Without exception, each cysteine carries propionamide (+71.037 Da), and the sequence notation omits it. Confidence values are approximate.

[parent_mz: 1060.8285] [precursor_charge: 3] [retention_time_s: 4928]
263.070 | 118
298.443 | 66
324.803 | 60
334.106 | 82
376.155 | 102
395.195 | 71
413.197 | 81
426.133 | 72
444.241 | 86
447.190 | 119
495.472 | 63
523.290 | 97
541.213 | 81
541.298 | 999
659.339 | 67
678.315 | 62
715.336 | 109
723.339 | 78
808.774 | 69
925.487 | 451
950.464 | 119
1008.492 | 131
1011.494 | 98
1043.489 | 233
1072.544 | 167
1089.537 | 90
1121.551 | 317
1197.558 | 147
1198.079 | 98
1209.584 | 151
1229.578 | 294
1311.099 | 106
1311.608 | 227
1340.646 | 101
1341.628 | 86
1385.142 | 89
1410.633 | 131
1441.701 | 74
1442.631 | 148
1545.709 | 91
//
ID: ALIDM(+15.99)YSEGVADLGEM(+15.99)IMHFPLCPPAEK
Reliability: 0.85
Other candidates: ALIDM(+15.99)YSEGVADLGEMIM(+15.99)HFPLCPPAEK [0.05]
Mods: oxidation on M5 and oxidation on M16 | Chemical formula: C140H218N32O44S4 | Calculated mass: 3179.4688 Da | Precursor mass error: -1.6 ppm | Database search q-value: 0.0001 | From protein: Glutathione S-transferase A1 (GSTA1, Q28035) | Position in protein: 90-117 | Taxon: Bos taurus | Precursor neutral mass: 3179.464 Da | Order not fixed by the main ion series: A1-M5, S7-E8, G9-V10, A11-D12, L13-I17, M18-H19, P21-L22, P25-K28
Annotated peaks, assuming the first:
444.241,y(4)
541.298,y(5)
715.336,y(6)
925.487,y(8)
1072.544,y(9)
1340.646,y(11)
950.464,y(16)(2+)
1043.489,y(18)(2+)
1121.551,y(20)(2+)
1229.578,y(22)(2+)
1311.099,y(23)(2+)
723.339,b(6)
523.290,y(5)-18
1011.494,y(18)-64(2+)
1089.537,y(20)-64(2+)
659.339,b(6)-64
1311.608,b(23)-18(2+)
263.070,int. DM(+15.99)
334.106,int. GEM(+15.99)
376.155,int. IDM(+15.99)
395.195,int. PPAE
426.133,int. DM(+15.99)Y
447.190,int. LGEM(+15.99)

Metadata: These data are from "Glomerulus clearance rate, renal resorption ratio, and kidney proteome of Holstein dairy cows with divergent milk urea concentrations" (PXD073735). Taxonomy: Bos taurus. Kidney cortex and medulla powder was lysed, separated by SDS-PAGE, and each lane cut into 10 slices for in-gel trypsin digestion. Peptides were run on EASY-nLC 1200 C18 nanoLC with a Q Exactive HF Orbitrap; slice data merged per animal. Experimental condition: strain: German Holstein; material: kidney cortex and medulla; medium: total mixed ration, 15% crude protein. Cleaved with trypsin. The instrument used was Q Exactive HF.